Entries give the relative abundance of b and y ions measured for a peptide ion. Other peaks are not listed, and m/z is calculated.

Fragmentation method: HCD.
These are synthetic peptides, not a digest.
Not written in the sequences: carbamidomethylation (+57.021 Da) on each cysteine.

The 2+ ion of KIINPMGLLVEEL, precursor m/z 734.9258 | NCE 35
132.102 | 79 y1; 242.186 | 8 b2; 261.145 | 15 y2; 355.270 | 11 b3; 377.718 | 7 b7^2; 390.187 | 13 y3; 434.260 | 10 b8^2; 469.313 | 13 b4
490.802 | 11 b9^2; 602.340 | 5 y5; 697.407 | 12 b6; 754.428 | 31 b7; 867.512 | 80 b8; 980.596 | 100 b9; 1079.665 | 35 b10; 1208.707 | 16 b11

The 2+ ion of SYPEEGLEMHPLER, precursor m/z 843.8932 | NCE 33
175.119 | 44 y1; 251.103 | 9 b2; 514.298 | 49 y4; 541.277 | 8 y9^2; 605.798 | 6 y10^2; 651.357 | 25 y5; 718.846 | 100 y12^2; 782.398 | 28 y6
911.440 | 27 y7; 1024.524 | 10 y8; 1081.546 | 31 y9; 1210.589 | 23 y10; 1339.631 | 16 y11; 1436.684 | 22 y12

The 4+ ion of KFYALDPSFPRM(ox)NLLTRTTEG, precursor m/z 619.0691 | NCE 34
205.082 | 4 y2; 276.171 | 10 b2; 439.234 | 15 b3; 510.271 | 49 b4; 563.278 | 10 y5; 579.298 | 18 y15^3; 623.355 | 41 b5; 664.326 | 100 y6
702.867 | 85 y12^2; 723.382 | 8 b18^3; 738.382 | 82 b6; 776.401 | 38 y13^2; 777.410 | 94 y7; 792.387 | 34 b13^2; 819.917 | 41 y14^2; 835.435 | 7 b7
868.443 | 41 y15^2; 905.471 | 20 b15^2; 922.467 | 18 b8

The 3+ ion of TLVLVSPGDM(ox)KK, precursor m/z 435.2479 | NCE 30
147.113 | 11 y1; 211.625 | 1 y3^2; 215.139 | 84 b2; 275.208 | 4 y2; 314.207 | 17 b3; 346.176 | 75 y6^2; 389.692 | 56 y7^2; 422.243 | 12 y3
427.292 | 7 b4; 439.226 | 17 y8^2; 495.768 | 20 y9^2; 526.360 | 1 b5; 537.270 | 2 y4; 594.292 | 18 y5; 691.344 | 100 y6; 778.376 | 89 y7
877.445 | 54 y8; 990.529 | 6 y9

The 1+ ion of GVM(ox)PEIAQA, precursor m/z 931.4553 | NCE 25
218.114 | 2 y2; 289.151 | 1 y3; 304.133 | 29 b3; 401.185 | 1 b4; 402.235 | 4 y4; 530.228 | 23 b5; 531.277 | 1 y5; 628.330 | 100 y6
643.312 | 76 b6; 714.349 | 62 b7; 775.365 | 17 y7; 842.408 | 46 b8

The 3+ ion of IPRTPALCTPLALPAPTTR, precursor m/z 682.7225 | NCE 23
175.119 | 5 y1; 211.144 | 5 b2; 321.682 | 15 y6^2; 378.224 | 4 y7^2; 455.252 | 4 b8^2; 474.267 | 8 y4; 505.776 | 9 b9^2; 518.811 | 21 y10^2
554.303 | 11 b10^2; 610.845 | 15 b11^2; 642.357 | 100 y6; 646.363 | 59 b12^2; 702.905 | 30 b13^2; 755.441 | 16 y7; 826.478 | 14 y8; 1010.545 | 20 b9
1036.615 | 22 y10; 1137.663 | 4 y11; 1404.803 | 6 b13